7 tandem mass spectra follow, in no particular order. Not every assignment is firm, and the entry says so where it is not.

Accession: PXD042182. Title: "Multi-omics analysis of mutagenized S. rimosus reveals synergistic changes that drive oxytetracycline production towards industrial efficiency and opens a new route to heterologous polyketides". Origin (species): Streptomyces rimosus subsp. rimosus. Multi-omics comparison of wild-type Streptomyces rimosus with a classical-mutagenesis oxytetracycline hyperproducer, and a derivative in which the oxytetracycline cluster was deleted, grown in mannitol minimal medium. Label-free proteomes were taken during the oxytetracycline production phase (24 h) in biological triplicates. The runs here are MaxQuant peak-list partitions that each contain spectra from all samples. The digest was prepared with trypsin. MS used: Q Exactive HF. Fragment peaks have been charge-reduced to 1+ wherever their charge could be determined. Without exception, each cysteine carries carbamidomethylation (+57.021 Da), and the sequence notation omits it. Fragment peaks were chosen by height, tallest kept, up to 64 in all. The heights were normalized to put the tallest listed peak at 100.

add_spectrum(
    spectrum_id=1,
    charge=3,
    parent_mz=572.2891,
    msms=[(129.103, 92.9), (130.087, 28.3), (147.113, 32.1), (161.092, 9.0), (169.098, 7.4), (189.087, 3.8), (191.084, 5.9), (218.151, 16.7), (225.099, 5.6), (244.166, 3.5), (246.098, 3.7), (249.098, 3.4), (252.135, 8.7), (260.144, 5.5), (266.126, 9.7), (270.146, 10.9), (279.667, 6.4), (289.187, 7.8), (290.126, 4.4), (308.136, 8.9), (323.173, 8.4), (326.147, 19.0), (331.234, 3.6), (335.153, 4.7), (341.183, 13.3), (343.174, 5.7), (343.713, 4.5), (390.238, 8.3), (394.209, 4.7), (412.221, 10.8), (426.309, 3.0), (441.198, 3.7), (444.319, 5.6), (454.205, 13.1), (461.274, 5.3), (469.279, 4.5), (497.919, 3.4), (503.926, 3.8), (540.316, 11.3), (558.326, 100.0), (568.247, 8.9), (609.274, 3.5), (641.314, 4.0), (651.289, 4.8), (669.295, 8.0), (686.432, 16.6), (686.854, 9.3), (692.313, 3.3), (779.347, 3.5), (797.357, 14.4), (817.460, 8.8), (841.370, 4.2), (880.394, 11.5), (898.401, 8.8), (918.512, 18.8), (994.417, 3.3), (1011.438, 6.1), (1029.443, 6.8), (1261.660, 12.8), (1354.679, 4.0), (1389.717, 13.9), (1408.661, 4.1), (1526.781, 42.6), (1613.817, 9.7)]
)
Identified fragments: no assignments
Possible peptides: no peptide assigned

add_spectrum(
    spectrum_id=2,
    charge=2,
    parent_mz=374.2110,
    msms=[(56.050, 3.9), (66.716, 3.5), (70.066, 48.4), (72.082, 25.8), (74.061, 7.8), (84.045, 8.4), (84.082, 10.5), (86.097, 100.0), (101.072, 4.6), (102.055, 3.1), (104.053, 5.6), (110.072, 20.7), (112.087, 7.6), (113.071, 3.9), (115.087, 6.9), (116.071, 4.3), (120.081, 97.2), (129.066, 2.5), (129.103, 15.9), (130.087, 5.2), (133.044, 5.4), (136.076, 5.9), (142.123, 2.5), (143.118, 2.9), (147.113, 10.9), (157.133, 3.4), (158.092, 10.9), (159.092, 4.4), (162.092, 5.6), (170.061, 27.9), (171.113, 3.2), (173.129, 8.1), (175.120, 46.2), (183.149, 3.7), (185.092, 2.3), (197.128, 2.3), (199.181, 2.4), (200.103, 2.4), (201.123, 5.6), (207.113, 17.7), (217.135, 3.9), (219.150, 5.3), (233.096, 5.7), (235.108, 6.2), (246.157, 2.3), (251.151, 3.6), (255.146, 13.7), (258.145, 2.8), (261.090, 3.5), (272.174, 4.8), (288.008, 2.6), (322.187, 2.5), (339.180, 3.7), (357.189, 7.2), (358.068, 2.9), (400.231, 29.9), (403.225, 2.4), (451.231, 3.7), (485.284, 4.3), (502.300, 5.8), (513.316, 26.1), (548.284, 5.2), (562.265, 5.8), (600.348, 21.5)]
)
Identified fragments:
| m/z | ion |
|---|---|
| 175.12 | y1 +R |
| 272.17 | y2 +P |
| 400.23 | y4 +GA |
| 513.32 | y5 +L |
| 600.35 | y6 +S |
| 235.11 | b2 +FS |
| 158.09 | y1-NH3 |
| 255.15 | y2-NH3 |
| 207.11 | a2 |
| 101.07 | int GA-CO |
| 129.07 | int GA |
| 143.12 | int LG-CO |
| 171.11 | int LG |
| 173.13 | int SL-CO |
| 201.12 | int SL |
| 258.15 | int SLG |
| 70.07 | P immonium |
| 86.10 | L/I immonium |
| 112.09 | R-NH3 immonium |
| 120.08 | F immonium |
Possible peptides: {"FSLGAPR": "65%"}

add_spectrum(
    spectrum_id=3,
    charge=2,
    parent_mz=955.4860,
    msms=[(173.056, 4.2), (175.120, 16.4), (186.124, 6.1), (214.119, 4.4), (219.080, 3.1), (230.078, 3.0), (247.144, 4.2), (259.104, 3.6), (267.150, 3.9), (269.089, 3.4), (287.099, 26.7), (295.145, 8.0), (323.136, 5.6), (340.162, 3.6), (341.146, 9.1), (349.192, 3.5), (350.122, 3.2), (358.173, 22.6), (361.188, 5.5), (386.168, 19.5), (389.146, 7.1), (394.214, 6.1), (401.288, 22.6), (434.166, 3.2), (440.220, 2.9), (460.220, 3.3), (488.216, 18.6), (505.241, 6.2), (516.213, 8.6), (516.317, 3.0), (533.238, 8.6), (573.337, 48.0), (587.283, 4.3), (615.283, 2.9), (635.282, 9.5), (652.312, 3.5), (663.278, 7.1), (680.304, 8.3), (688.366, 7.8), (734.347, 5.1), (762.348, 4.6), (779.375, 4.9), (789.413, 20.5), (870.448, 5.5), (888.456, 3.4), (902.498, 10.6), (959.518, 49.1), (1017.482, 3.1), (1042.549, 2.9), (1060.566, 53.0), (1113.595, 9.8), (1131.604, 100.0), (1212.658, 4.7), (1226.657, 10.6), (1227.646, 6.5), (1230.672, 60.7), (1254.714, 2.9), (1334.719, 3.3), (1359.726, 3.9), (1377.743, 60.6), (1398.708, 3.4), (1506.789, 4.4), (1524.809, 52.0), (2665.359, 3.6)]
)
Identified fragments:
| m/z | ion |
|---|---|
| 175.12 | y1 +R |
| 401.29 | y3 +LL |
| 516.32 | y4 +D |
| 573.34 | y5 +G |
| 688.37 | y6 +D |
| 789.41 | y7 +T |
| 902.50 | y8 +I |
| 959.52 | y9 +G |
| 1060.57 | y10 +T |
| 1131.60 | y11 +A |
| 1230.67 | y12 +V |
| 1377.74 | y13 +F |
| 1524.81 | y14 +F |
| 173.06 | b2 +GD |
| 287.10 | b3 +N |
| 386.17 | b4 +V |
| 533.24 | b5 +F |
| 680.30 | b6 +F |
| 779.38 | b7 +V |
| 1042.55 | y10-H2O |
| 1113.60 | y11-H2O |
| 1212.66 | y12-H2O |
| 1359.73 | y13-H2O |
| 1506.79 | y14-H2O |
| 269.09 | b3-H2O |
| 516.21 | b5-NH3 |
| 663.28 | b6-NH3 |
| 762.35 | b7-NH3 |
| 259.10 | a3 |
| 358.17 | a4 |
| 505.24 | a5 |
| 652.31 | a6 |
| 186.12 | int NV-CO |
| 214.12 | int NV |
| 230.08 | int DN |
| 247.14 | int VF |
| 267.15 | int FF-CO |
| 295.15 | int FF |
| 361.19 | int NVF |
| 394.21 | int VFF |
Possible peptides: {"GDNVFFVATGITDGDLLR": "99%"}
Backbone bonds with an ion: 15 of 17 | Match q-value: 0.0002 | Source protein: Fructose-1,6-bisphosphatase (glpX, A0ABY3YZG8) | Protein's organism: Streptomyces rimosus

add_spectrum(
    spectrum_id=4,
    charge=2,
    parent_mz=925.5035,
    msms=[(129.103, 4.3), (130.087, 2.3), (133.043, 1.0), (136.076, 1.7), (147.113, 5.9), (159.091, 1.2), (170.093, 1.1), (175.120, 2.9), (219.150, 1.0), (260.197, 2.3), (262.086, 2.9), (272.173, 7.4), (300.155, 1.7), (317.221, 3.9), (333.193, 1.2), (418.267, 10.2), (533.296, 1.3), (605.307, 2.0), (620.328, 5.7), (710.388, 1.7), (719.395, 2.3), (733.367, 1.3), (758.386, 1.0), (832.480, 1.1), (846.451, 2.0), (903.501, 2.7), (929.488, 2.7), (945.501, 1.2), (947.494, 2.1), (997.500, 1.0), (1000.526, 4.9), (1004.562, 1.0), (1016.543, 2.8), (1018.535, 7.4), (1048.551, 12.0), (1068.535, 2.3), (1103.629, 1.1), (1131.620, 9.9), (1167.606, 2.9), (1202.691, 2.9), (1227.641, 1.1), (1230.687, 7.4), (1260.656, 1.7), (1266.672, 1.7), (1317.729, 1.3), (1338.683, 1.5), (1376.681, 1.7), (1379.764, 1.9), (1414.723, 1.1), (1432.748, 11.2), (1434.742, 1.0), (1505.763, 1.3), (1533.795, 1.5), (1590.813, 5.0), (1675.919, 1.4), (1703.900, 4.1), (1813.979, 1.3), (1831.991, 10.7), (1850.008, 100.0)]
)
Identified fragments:
| m/z | ion |
|---|---|
| 147.11 | y1 +K |
| 260.20 | y2 +L |
| 317.22 | y3 +G |
| 418.27 | y4 +T |
| 533.30 | y5 +D |
| 620.33 | y6 +S |
| 719.40 | y7 +V |
| 832.48 | y8 +L |
| 1004.56 | y10 +TA |
| 605.31 | b5 |
| 733.37 | b6 +Q |
| 846.45 | b7 +L |
| 947.49 | b8 +T |
| 1018.54 | b9 +A |
| 1131.62 | b10 +L |
| 1230.69 | b11 +V |
| 1317.73 | b12 +S |
| 1432.75 | b13 +D |
| 1533.80 | b14 +T |
| 1590.81 | b15 +G |
| 1703.90 | b16 +L |
| 129.10 | y1-H2O |
| 130.09 | y1-NH3 |
| 929.49 | b8-H2O |
| 1000.53 | b9-H2O |
| 1103.63 | a10 |
| 1202.69 | a11 |
| 1850.01 | p |
Possible peptides: {"RFTAEQLTALVSDTGLK": "99%"}
Backbone bonds with an ion: 12 of 16 | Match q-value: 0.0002 | Source protein: S-adenosyl-L-methionine-dependent methyltransferase (SRIMR7_30545, A0ABY3Z8Y0) | Protein's organism: Streptomyces rimosus

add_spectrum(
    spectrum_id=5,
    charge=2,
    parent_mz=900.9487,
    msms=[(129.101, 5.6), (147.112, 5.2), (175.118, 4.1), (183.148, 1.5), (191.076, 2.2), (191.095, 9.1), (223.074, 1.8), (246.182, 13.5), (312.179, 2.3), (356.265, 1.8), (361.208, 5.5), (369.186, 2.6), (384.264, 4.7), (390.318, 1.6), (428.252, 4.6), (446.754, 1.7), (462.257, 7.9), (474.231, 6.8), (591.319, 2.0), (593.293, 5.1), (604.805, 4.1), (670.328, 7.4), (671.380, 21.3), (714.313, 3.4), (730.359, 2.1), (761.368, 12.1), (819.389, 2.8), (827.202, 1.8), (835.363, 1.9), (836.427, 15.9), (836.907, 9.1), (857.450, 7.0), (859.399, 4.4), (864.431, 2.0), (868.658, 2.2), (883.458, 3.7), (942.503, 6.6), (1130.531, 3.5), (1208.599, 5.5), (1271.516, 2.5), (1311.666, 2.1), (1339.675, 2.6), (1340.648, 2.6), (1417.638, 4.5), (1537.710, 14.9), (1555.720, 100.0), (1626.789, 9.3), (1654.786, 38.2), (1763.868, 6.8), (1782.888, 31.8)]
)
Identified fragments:
| m/z | ion |
|---|---|
| 147.11 | y1 +K |
| 246.18 | y2 +V |
| 361.21 | y3 +D |
| 462.26 | y4 +T |
| 593.29 | y5 +M |
| 730.36 | y6 +H |
| 859.40 | y7 +E |
| 1130.53 | y9 +RD |
| 1417.64 | y12 +TAD |
| 836.91 | y15^2+ +GVV |
| 384.26 | b4 |
| 671.38 | b7 +TAD |
| 942.50 | b9 +RD |
| 1208.60 | b11 +EH |
| 604.81 | b11^2+ |
| 670.33 | b12^2+ +M |
| 1555.72 | b14 +TD |
| 1654.79 | b15 +V |
| 129.10 | y1-H2O |
| 1537.71 | b14-H2O |
| 819.39 | b15-NH3^2+ |
| 356.27 | a4 |
| 1626.79 | a15 |
Possible peptides: {"KGVVTADRDEHMTDVK": "99%"}
Backbone bonds with an ion: 10 of 15 | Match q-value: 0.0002 | Source protein: NAD-dependent malic enzyme (SRIMR7_13035, A0ABY3YYS3) | Protein's organism: Streptomyces rimosus

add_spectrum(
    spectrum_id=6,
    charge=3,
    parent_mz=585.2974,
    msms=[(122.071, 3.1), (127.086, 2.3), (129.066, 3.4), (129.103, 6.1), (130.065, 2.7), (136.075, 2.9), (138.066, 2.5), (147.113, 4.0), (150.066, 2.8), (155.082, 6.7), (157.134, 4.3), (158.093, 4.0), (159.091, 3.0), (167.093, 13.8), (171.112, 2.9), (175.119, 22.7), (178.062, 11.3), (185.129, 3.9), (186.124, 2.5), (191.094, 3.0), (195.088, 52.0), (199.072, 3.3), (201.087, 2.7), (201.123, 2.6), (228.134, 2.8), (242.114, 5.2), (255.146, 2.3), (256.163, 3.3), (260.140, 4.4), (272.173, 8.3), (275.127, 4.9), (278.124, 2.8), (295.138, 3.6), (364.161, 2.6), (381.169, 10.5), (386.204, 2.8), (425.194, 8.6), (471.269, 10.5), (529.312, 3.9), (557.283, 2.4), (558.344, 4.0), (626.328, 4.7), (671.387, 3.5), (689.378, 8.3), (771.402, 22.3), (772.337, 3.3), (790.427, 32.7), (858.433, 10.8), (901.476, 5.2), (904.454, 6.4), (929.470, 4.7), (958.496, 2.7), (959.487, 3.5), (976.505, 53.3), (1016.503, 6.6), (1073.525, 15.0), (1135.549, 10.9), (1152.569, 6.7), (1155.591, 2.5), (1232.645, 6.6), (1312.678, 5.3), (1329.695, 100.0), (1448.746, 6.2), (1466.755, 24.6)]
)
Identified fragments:
| m/z | ion |
|---|---|
| 175.12 | y1 +R |
| 904.45 | y8 |
| 1232.65 | y11 +ATR |
| 1329.70 | y12 +P |
| 1466.76 | y13 +H |
| 425.19 | b3 +TWH |
| 158.09 | y1-NH3 |
| 1312.68 | y12-NH3 |
| 1448.75 | y13-H2O |
| 929.47 | b8-H2O |
| 260.14 | a2 |
| 228.13 | int AGV |
| 159.09 | W immonium |
Possible peptides: {"TWHPATRPAGVEFER": "90%"}
Backbone bonds with an ion: 5 of 14 | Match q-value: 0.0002 | Source protein: UPF0225 protein SRIMR7_00990 (SRIMR7_00990, A0ABY3YS08) | Protein's organism: Streptomyces rimosus

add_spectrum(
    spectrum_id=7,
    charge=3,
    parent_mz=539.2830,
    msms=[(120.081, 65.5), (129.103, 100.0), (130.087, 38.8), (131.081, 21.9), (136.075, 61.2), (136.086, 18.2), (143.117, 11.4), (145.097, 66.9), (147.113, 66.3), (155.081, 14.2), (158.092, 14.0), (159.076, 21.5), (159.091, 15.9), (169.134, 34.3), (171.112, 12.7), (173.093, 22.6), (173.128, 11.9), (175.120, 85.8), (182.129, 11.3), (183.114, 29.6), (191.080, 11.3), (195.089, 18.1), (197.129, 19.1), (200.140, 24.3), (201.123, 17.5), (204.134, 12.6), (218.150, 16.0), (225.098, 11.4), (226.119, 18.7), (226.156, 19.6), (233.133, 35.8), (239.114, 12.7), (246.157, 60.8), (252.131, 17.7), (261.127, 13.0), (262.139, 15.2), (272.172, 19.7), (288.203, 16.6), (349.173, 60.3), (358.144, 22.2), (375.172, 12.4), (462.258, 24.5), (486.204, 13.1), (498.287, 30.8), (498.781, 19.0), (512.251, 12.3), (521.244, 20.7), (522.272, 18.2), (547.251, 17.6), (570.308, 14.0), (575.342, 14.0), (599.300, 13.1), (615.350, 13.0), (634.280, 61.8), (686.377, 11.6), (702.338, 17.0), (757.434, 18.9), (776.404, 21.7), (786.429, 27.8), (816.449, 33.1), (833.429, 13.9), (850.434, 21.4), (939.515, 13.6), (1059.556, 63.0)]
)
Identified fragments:
| m/z | ion |
|---|---|
| 175.12 | y1 +R |
| 246.16 | y2 +A |
| 547.25 | y5 +ADD |
| 634.28 | y6 +S |
| 159.08 | b2 +SA |
| 158.09 | y1-NH3 |
| 131.08 | a2 |
Possible peptides: {"SATPKPVTSLSADDAR": "90%"}
Backbone bonds with an ion: 5 of 15 | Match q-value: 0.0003 | Source protein: Cytoplasmic protein (SRIMR7_25215, A0ABY3Z5R6) | Protein's organism: Streptomyces rimosus